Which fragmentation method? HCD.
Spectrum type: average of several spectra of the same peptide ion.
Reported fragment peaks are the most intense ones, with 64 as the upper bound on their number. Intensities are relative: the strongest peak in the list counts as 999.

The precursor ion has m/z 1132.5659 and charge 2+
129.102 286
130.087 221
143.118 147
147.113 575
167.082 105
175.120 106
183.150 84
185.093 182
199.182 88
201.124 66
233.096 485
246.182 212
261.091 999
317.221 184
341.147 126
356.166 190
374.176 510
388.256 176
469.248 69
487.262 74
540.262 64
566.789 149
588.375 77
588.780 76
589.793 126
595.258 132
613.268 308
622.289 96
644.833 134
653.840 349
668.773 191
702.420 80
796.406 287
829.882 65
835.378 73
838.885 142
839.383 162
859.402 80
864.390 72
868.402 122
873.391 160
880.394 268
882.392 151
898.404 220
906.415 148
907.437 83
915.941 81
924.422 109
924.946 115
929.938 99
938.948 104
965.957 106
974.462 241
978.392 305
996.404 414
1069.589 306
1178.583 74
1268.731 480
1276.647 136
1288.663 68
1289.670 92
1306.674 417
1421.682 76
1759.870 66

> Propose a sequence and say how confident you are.
* EMLIADGIDPNELLNSLAAVK + a potassium ion in place of a proton (+37.956 Da) (site open) - 0.99

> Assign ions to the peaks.
147.113 y(1); 246.182 y(2); 317.221 y(3); 388.256 y(4); 588.375 y(6); 702.420 y(7); 1268.731 y(12); 261.091 b(2); 374.176 b(3); 487.262 b(4); 996.404 b(9); 129.102 y(1)-H2O; 130.087 y(1)-NH3; 1759.870 y(17)-H2O; 356.166 b(3)-H2O; 469.248 b(4)-H2O; 978.392 b(9)-H2O; 233.096 a(2); 201.124 internal SL; 341.147 internal PNE

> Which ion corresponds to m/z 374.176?
Peak at m/z 374.176, assigned b(3): the first 3 residues (EML), charge 1+.